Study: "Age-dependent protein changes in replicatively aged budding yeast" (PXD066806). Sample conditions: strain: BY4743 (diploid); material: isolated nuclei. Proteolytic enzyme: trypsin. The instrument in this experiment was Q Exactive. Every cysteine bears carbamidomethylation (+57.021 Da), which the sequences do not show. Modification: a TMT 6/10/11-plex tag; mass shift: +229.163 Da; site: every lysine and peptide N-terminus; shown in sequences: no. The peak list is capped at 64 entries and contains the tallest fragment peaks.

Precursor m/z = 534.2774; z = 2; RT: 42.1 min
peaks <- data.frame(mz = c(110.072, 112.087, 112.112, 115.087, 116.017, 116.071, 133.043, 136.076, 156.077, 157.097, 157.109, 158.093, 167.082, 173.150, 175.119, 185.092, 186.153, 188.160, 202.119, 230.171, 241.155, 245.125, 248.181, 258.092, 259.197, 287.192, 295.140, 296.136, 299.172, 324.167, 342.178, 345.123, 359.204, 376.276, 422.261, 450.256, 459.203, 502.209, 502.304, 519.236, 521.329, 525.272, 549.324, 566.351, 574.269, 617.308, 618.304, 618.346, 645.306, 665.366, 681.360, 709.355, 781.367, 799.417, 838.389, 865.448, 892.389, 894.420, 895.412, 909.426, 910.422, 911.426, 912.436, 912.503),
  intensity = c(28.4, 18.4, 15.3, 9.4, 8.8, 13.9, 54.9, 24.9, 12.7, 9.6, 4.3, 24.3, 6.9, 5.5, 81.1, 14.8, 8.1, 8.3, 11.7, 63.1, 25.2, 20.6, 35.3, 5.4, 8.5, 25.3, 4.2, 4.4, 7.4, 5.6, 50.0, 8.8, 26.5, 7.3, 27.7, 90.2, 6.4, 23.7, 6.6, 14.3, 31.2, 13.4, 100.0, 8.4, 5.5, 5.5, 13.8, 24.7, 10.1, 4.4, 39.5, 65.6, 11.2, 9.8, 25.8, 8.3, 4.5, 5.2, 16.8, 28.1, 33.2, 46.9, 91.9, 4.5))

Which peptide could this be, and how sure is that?
GYVCPSR
Confidence in the match: fairly confident

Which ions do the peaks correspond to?
112.087 = Imm-R-NH3, 133.043 = Imm-C(cam), 136.076 = Imm-Y, 157.097 = PS-CO internal, 157.109 = y1-H2O, 158.093 = y1-NH3, 167.082 = PS-H2O internal, 175.119 = y1, 185.092 = PS internal, 230.171 = cleaved tag, 245.125 = y2-NH3, 258.092 = CP internal, 259.197 = a1, 287.192 = b1, 342.178 = y3-NH3, 345.123 = CPS internal, 359.204 = y3, 422.261 = a2, 450.256 = b2, 502.209 = y4-NH3, 519.236 = y4, 521.329 = a3, 525.272 = precursor-H2O(2+), 549.324 = b3, 618.304 = y5, 681.360 = a4, 709.355 = b4, 781.367 = y6

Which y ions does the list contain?
y1, y3, y4, y5 and y6.

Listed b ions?
b1, b2, b3 and b4.